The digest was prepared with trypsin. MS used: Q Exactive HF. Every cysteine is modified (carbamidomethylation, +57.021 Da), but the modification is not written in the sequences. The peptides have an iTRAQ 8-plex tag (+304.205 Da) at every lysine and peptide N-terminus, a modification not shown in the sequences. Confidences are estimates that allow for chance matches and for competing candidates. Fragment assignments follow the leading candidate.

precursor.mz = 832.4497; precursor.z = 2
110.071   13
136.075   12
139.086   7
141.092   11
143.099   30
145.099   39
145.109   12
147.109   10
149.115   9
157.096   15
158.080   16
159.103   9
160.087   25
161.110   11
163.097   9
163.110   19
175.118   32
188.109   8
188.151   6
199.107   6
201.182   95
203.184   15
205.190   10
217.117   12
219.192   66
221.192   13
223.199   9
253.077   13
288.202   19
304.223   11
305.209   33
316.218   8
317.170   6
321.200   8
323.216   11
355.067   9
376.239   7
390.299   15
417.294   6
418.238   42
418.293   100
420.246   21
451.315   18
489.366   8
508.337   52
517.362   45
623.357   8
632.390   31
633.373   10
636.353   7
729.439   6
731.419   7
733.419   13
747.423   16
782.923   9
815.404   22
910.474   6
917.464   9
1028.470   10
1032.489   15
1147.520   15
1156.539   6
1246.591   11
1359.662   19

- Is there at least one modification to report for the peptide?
  Yes, specifically deamidation on N3 and deamidation on N7.

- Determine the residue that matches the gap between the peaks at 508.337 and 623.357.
  Between the peaks lies a gap of 115.020, matching asparagine (N) with deamidation, for which the residue mass is 115.027.

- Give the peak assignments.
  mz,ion
451.315,y1+
508.337,y2+
623.357,y3+
917.464,y5+
1032.489,y6+
1147.520,y7+
1246.591,y8+
418.293,b1+
517.362,b2+
632.390,b3+
747.423,b4+
910.474,b5+
1156.539,b7+
390.299,a1+
489.366,a2+
136.075,Imm-Y
305.209,intact tag

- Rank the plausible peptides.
  * LVN[Deamidated]DYMN[Deamidated]GK, high

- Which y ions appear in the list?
  y1, y2, y3, y5, y6, y7 and y8.